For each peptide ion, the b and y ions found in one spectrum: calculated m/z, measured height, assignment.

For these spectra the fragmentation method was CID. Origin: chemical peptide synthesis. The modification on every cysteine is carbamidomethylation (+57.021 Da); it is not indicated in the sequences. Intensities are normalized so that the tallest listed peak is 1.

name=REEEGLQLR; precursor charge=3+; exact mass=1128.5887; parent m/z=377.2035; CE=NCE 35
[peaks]
- 715.410, Intensität 0.030 y6
- 714.342, Intensität 0.060 b6
- 601.258, Intensität 0.430 b5
- 586.367, Intensität 0.090 y5
- 544.236, Intensität 0.120 b4
- 529.346, Intensität 0.110 y4
- 487.251, Intensität 0.030 y8²⁺
- 478.246, Intensität 0.090 b8²⁺
- 422.730, Intensität 0.030 y7²⁺
- 421.704, Intensität 0.180 b7²⁺
- 416.262, Intensität 1.000 y3
- 415.194, Intensität 0.080 b3
- 358.208, Intensität 0.210 y6²⁺
- 357.674, Intensität 0.430 b6²⁺
- 301.132, Intensität 0.070 b5²⁺
- 293.687, Intensität 0.170 y5²⁺
- 288.203, Intensität 0.240 y2
- 286.151, Intensität 0.040 b2
- 272.622, Intensität 0.070 b4²⁺
- 265.176, Intensität 0.110 y4²⁺
- 208.634, Intensität 0.120 y3²⁺
- 175.119, Intensität 0.090 y1
- 143.579, Intensität 0.050 b2²⁺
END

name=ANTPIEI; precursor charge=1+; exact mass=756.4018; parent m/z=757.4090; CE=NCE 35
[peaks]
- 626.314, Intensität 0.527 b6
- 572.329, Intensität 0.264 y5
- 497.272, Intensität 0.154 b5
- 471.281, Intensität 1.000 y4
- 287.135, Intensität 0.011 b3
- 261.145, Intensität 0.022 y2
END

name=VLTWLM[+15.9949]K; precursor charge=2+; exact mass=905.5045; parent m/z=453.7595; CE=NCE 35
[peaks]
- 807.443, Intensität 0.048 y6
- 760.406, Intensität 0.032 b6
- 694.359, Intensität 1.000 y5
- 593.312, Intensität 0.079 y4
- 407.232, Intensität 0.032 y3
- 404.225, Intensität 0.032 y6²⁺
- 347.683, Intensität 0.032 y5²⁺
- 314.207, Intensität 0.048 b3
- 294.148, Intensität 0.016 y2
- 213.160, Intensität 0.254 b2
- 147.113, Intensität 0.016 y1
END

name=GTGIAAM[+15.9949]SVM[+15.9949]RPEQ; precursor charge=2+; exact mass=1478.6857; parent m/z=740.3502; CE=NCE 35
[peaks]
- 1333.624, Intensität 0.150 b13
- 1204.581, Intensität 0.010 b12
- 1151.518, Intensität 0.410 y10
- 1107.529, Intensität 0.710 b11
- 1080.481, Intensität 0.390 y9
- 1009.444, Intensität 0.340 y8
- 951.427, Intensität 0.280 b10
- 862.409, Intensität 0.460 y7
- 804.392, Intensität 0.100 b9
- 775.377, Intensität 0.190 y6
- 705.324, Intensität 0.070 b8
- 676.308, Intensität 0.700 y5
- 667.316, Intensität 1.000 b13²⁺
- 661.316, Intensität 0.180 y12²⁺
- 632.805, Intensität 0.100 y11²⁺
- 618.292, Intensität 0.070 b7
- 602.794, Intensität 0.060 b12²⁺
- 576.263, Intensität 0.100 y10²⁺
- 554.268, Intensität 0.140 b11²⁺
- 540.744, Intensität 0.070 y9²⁺
- 529.273, Intensität 0.700 y4
- 505.226, Intensität 0.030 y8²⁺
- 471.256, Intensität 0.040 b6
- 400.219, Intensität 0.050 b5
- 373.172, Intensität 0.350 y3
- 329.182, Intensität 0.050 b4
END

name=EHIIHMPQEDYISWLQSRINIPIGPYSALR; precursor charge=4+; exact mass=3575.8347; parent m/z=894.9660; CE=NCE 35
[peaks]
- 1436.234, Intensität 0.030 b24²⁺
- 1407.723, Intensität 0.040 b23²⁺
- 1393.620, Intensität 0.010 b11
- 1313.758, Intensität 0.010 y12
- 1302.655, Intensität 0.680 b21²⁺
- 1246.113, Intensität 0.280 b20²⁺
- 1231.663, Intensität 0.030 y21²⁺
- 1230.557, Intensität 0.030 b10
- 1200.674, Intensität 0.070 y11
- 1189.092, Intensität 0.140 b19²⁺
- 1174.150, Intensität 0.050 y20²⁺
- 1149.938, Intensität 0.020 y29³⁺
- 1134.915, Intensität 0.030 b29³⁺
- 1132.549, Intensität 0.150 b18²⁺
- 1115.530, Intensität 0.020 b9
- 1104.252, Intensität 0.080 y28³⁺
- 1097.220, Intensität 0.020 b28³⁺
- 1092.618, Intensität 0.150 y19²⁺
- 1086.631, Intensität 0.060 y10
- 1073.541, Intensität 0.020 b27³⁺
- 1066.557, Intensität 0.030 y27³⁺
- 1054.499, Intensität 0.060 b17²⁺
- 1044.531, Intensität 0.020 b26³⁺
- 1036.076, Intensität 0.500 y18²⁺
- 1028.862, Intensität 0.030 y26³⁺
- 1010.983, Intensität 0.130 b16²⁺
- 992.560, Intensität 0.170 y17²⁺
- 990.176, Intensität 0.030 b25³⁺
- 986.488, Intensität 0.050 b8
- 983.176, Intensität 0.040 y25³⁺
- 973.547, Intensität 1.000 y9
- 957.825, Intensität 0.070 b24³⁺
- 946.954, Intensität 0.210 b15²⁺
- 939.496, Intensität 0.050 y24³⁺
- 938.818, Intensität 0.030 b23³⁺
- 901.123, Intensität 0.020 b22³⁺
- 899.520, Intensität 0.010 y16²⁺
- 876.494, Intensität 0.160 y8
- 868.772, Intensität 0.880 b21³⁺
- 864.459, Intensität 0.020 y22³⁺
- 858.429, Intensität 0.050 b7
- 842.978, Intensität 0.180 y15²⁺
- 831.078, Intensität 0.520 b20³⁺
- 821.445, Intensität 0.040 y21³⁺
- 797.372, Intensität 0.130 b13²⁺
- 793.063, Intensität 0.020 b19³⁺
- 783.102, Intensität 0.020 y20³⁺
- 778.949, Intensität 0.150 y14²⁺
- 763.410, Intensität 0.360 y7
- 761.376, Intensität 0.050 b6
- 755.369, Intensität 0.240 b18³⁺
- 753.856, Intensität 0.270 b12²⁺
- 735.433, Intensität 0.070 y13²⁺
- 728.748, Intensität 0.020 y19³⁺
- 706.388, Intensität 0.180 y6
- 697.314, Intensität 0.240 b11²⁺
- 674.324, Intensität 0.030 b16³⁺
- 657.382, Intensität 0.010 y12²⁺
- 631.638, Intensität 0.020 b15³⁺
- 630.336, Intensität 0.010 b5
- 615.782, Intensität 0.080 b10²⁺
- 609.336, Intensität 0.020 y5
- 600.840, Intensität 0.020 y11²⁺
- 558.269, Intensität 0.020 b9²⁺
- 543.819, Intensität 0.040 y10²⁺
- 493.277, Intensität 0.020 b4
- 487.277, Intensität 0.520 y9²⁺
- 446.272, Intensität 0.020 y4
- 382.208, Intensität 0.020 y7²⁺
- 353.698, Intensität 0.030 y6²⁺
END

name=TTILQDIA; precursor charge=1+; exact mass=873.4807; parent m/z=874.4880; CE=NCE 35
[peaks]
- 785.440, Intensität 1.000 b7
- 773.440, Intensität 0.060 y7
- 672.356, Intensität 0.330 b6
- 559.309, Intensität 0.090 y5
- 557.329, Intensität 0.090 b5
- 446.225, Intensität 0.040 y4
- 429.271, Intensität 0.050 b4
- 316.187, Intensität 0.010 b3
END

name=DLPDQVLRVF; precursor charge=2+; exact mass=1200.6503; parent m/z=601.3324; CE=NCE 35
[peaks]
- 1036.579, Intensität 0.070 b9
- 973.547, Intensität 0.060 y8
- 937.510, Intensität 0.190 b8
- 781.409, Intensität 0.070 b7
- 761.467, Intensität 0.010 y6
- 668.325, Intensität 0.040 b6
- 633.408, Intensität 0.020 y5
- 569.257, Intensität 0.010 b5
- 534.340, Intensität 0.060 y4
- 518.793, Intensität 0.250 b9²⁺
- 487.277, Intensität 1.000 y8²⁺
- 469.259, Intensität 0.250 b8²⁺
- 421.256, Intensität 0.110 y3
- 265.155, Intensität 0.090 y2
- 229.118, Intensität 0.010 b2
END

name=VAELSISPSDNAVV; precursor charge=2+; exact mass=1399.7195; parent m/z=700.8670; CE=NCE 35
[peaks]
- 1283.648, Intensität 0.041 b13
- 1184.579, Intensität 0.486 b12
- 1113.542, Intensität 0.027 b11
- 1101.579, Intensität 0.027 y11
- 999.499, Intensität 0.027 b10
- 988.495, Intensität 0.108 y10
- 901.463, Intensität 0.041 y9
- 884.472, Intensität 0.068 b9
- 788.378, Intensität 1.000 y8
- 613.356, Intensität 0.824 b6
- 604.294, Intensität 0.027 y6
- 517.262, Intensität 0.027 y5
- 500.271, Intensität 0.081 b5
- 413.239, Intensität 0.095 b4
- 300.155, Intensität 0.054 b3
- 217.155, Intensität 0.027 y2
END